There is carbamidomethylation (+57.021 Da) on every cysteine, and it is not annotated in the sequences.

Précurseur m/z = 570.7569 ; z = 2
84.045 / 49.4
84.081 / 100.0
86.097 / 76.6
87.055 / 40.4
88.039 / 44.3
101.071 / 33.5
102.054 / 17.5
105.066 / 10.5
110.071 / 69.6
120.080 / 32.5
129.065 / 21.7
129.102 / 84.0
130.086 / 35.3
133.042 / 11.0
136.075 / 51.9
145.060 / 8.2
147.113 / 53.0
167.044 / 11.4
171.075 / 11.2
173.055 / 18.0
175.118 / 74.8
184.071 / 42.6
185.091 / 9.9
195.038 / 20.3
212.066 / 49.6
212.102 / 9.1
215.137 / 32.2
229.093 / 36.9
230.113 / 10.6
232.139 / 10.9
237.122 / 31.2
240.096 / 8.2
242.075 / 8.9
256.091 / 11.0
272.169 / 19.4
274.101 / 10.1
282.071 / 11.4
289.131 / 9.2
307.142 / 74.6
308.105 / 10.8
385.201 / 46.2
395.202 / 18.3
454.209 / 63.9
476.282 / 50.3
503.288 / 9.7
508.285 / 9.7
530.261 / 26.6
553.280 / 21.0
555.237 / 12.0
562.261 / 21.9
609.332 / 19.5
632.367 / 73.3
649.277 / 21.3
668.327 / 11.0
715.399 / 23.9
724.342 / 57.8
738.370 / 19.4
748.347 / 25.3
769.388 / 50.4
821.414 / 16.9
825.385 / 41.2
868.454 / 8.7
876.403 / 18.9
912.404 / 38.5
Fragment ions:
y1 147.113
y2 307.142
y3 454.209
y4 553.280
y6 724.342
y7 825.385
b2 229.093
y1-H2O 129.102
y1-NH3 130.086
y2-H2O 289.131
b2-NH3 212.066
a1 87.055
immonium K-NH3 84.081
immonium F 120.080
immonium C(cam) 133.042
Proposed sequence: NNSTGNVFCK - near certain, 99%
Modified residues: only the fixed ones
Precursor mass error: -3.3 ppm
Matched intensity: 36%
Bond coverage: 7 of 9
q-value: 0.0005
Taxon: Mytilus edulis
Observed mass: 1139.499 Da

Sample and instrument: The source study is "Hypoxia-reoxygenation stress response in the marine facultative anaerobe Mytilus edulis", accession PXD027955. The biological source of the sample is Mytilus edulis. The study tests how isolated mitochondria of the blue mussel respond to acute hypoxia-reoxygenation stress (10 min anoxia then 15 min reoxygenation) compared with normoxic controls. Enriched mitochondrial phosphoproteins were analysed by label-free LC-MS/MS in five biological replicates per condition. Experimental condition: material: digestive gland mitochondria; extract: phosphoprotein enrichment; treatment: hypoxia-reoxygenation (10 min anoxia, 15 min reoxygenation). Cleavage enzyme: trypsin. MS instrument: Q Exactive.